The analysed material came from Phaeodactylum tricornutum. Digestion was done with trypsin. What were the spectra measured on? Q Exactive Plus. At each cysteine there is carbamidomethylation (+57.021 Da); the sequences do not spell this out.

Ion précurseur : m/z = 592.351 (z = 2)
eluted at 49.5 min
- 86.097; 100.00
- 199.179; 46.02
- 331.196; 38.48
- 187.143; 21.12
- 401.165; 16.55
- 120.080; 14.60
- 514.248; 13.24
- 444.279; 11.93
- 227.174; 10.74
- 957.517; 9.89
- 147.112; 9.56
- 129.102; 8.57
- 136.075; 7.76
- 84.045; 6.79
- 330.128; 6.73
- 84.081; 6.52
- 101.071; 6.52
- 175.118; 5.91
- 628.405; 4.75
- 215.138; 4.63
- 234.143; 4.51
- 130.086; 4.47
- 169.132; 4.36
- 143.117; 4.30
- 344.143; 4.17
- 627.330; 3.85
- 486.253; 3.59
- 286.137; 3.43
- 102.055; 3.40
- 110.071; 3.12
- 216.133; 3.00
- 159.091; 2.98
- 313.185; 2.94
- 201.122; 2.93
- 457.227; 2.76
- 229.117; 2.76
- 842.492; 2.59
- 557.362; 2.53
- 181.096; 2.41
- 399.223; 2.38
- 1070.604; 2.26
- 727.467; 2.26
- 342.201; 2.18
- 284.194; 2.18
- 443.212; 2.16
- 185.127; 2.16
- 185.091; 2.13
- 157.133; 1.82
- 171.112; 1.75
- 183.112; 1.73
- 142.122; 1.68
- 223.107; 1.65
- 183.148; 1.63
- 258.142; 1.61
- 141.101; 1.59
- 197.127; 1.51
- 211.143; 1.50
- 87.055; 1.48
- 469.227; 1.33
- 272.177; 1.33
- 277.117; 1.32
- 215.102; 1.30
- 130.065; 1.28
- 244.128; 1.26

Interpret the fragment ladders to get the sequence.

Neutral mass 1182.687 Da (precursor m/z 592.351, 2+).

Stepping through the y ions from the C-terminus, beginning from water plus a proton (19.018):
y1 147.112: +128.094 = K
y2 234.143: +87.031 = S
y3 331.196: +97.053 = P
y4 444.279: +113.083 = L/I
y5 557.362: +113.083 = L/I
y6 628.405: +71.043 = A
y7 727.467: +99.062 = V
y8 842.492: +115.025 = D
y9 957.517: +115.025 = D
y10 1070.604: +113.087 = L/I
Step from the final y ion to the whole peptide (MH+): 113.09 = L/I

Stepping through the b ions from the N-terminus, beginning from a proton (1.007):
b2 227.174: +226.167 = perhaps L/I + L/I
b3 342.201: +115.027 = D
b4 457.227: +115.026 = D
b6 627.330: +170.103 = a gap consistent with A + V, or G + L/I

Record: peptide IIDDVAILPSK, matched; mass 1182.686 Da, calculated. Note that the steps do not separate L from I.

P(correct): 0.99
Fragment assignments:
K-NH3 immonium 84.081
L/I immonium 86.097
y1-H2O 129.102
y1-NH3 130.086
int. VA-CO 143.117
y1 147.112
int. AI-CO 157.133
int. VA 171.112
int. LP-CO 183.148
int. PS 185.091
int. AI 185.127
a2 199.179
int. ID-CO 201.122
int. LP 211.143
int. DV 215.102
y2-H2O 216.133
b2 227.174
int. ID 229.117
y2 234.143
int. VAI 284.194
int. DVA 286.137
y3-H2O 313.185
int. DDV 330.128
y3 331.196
b3 342.201
int. IDD 344.143
int. DVAI 399.223
int. DDVA 401.165
int. IDDV 443.212
y4 444.279
b4 457.227
y5 557.362
b6 627.330
y6 628.405
y7 727.467
y8 842.492
y9 957.517
y10 1070.604